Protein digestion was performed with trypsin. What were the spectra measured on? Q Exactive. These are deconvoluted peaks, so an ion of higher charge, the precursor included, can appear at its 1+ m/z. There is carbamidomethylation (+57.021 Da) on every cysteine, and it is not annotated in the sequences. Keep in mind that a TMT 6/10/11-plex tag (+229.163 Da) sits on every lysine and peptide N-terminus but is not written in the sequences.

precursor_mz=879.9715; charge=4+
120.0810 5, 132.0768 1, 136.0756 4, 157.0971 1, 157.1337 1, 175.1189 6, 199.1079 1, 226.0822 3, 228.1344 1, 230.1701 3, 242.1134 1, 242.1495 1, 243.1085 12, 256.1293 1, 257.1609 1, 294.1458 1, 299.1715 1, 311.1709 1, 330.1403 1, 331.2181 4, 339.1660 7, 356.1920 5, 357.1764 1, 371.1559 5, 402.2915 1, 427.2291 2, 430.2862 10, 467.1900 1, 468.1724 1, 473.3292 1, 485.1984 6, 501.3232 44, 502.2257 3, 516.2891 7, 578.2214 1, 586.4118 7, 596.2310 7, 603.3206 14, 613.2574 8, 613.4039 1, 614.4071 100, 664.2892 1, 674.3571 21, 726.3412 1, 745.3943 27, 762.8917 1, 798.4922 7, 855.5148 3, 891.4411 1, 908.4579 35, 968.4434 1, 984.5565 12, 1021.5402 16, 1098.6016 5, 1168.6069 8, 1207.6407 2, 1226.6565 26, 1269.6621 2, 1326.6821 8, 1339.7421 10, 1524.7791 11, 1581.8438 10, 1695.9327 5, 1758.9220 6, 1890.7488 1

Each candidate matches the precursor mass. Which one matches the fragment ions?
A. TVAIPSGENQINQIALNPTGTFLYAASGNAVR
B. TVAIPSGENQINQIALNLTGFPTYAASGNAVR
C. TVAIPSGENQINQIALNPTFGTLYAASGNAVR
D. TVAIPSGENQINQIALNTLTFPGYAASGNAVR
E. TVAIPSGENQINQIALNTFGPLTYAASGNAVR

Option A. The b and y ion matches total 23 for A, 19 for B, 21 for C, 19 for D and 19 for E.

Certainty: 99%
Annotated peaks: {"imm. F": 120.0810, "imm. Y": 136.0756, "y1": 175.1189, "internal PT": 199.1079, "internal IN": 228.1344, "whole tag": 230.1701, "internal PSG": 242.1134, "internal QI": 242.1495, "internal NQ": 243.1085, "internal PTG": 256.1293, "y2-NH3": 257.1609, "internal ALN": 299.1715, "internal ASGN": 330.1403, "b1": 331.2181, "internal NQI": 356.1920, "internal PTGT": 357.1764, "internal PSGE": 371.1559, "a2": 402.2915, "internal NQIA": 427.2291, "b2": 430.2862, "a3": 473.3292, "internal PSGEN": 485.1984, "b3": 501.3232, "y5": 516.2891, "a4": 586.4118, "y6": 603.3206, "internal PSGENQ": 613.2574, "b4": 614.4071, "y7": 674.3571, "y8": 745.3943, "y15++": 762.8917, "b6": 798.4922, "b7": 855.5148, "y9": 908.4579, "b8": 984.5565, "y10": 1021.5402, "b9": 1098.6016, "y11": 1168.6069, "b10": 1226.6565, "y12": 1269.6621, "y13": 1326.6821, "b11": 1339.7421, "y15": 1524.7791, "b13": 1581.8438}